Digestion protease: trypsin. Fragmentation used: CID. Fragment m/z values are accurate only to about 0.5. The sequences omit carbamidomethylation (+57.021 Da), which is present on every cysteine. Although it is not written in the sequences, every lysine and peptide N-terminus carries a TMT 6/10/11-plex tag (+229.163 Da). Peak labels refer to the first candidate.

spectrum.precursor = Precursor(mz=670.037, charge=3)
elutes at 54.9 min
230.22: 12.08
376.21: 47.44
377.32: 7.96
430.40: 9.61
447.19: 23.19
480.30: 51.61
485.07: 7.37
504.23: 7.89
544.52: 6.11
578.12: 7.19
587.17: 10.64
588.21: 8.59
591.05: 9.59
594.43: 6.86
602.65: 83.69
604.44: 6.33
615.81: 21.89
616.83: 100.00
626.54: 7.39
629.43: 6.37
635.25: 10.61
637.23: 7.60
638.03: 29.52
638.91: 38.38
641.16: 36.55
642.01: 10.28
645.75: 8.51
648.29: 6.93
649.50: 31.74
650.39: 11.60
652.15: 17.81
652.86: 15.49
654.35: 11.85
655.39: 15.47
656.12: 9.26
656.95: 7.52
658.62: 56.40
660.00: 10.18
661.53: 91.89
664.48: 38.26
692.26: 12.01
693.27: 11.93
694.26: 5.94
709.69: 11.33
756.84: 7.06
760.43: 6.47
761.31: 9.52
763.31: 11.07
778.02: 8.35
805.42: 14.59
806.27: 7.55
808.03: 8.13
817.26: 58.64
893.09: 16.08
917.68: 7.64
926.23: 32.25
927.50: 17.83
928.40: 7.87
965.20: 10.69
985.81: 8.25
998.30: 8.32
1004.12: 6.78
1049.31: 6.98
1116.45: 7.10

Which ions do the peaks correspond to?
376.21  y1+
377.32  y1+ iso1
480.30  b4++
504.23  y2+
602.65  b6++
658.62  b7++
692.26  y4+
709.69  b8++
805.42  y5+
806.27  y5+ iso1
808.03  b10-H2O++
817.26  b10++
1049.31  y7+

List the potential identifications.
KPCDEDLTSQK
Estimated probability: 99%

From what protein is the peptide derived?
Disks large homolog 5 (Dlg5, E9Q9R9, Mus musculus), residues 1092 to 1102.

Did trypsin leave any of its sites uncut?
No.